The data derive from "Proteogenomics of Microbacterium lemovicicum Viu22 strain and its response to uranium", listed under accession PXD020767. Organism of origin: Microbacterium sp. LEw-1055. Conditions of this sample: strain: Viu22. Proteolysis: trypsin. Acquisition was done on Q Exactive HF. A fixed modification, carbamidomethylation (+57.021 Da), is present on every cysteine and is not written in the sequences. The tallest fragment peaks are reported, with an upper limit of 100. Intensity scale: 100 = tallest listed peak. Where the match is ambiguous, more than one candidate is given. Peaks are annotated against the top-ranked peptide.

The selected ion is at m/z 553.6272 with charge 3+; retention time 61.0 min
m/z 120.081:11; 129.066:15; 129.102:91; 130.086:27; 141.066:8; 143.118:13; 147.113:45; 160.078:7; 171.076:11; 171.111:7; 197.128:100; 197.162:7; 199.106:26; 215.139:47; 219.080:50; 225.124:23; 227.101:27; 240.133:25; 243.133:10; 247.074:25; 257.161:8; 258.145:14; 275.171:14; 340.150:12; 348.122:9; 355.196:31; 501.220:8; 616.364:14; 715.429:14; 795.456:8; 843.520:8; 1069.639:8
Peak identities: y1-H2O = 129.102, y1-NH3 = 130.086, y1 = 147.113, a2 = 215.139, b2-H2O = 225.124, b2 = 243.133, y2-H2O = 257.161, y2-NH3 = 258.145, y2 = 275.171, b3-H2O = 340.150, DMT internal = 348.122, PEK internal = 355.196, y5 = 616.364, y6 = 715.429, y7 = 843.520
Proposed peptides:
* ELDMTPEKVIEVQK (confident)
Mods: none | Precursor mass error: +0.1 ppm | Backbone bonds with an ion: 6 of 13 | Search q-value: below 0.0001 | From protein: RNA polymerase sigma factor SigA (sigA, A0A2T7W450) | Measured neutral mass: 1657.860 Da | Stretches of unproven order: E1-L2, D3-E7, I10-V12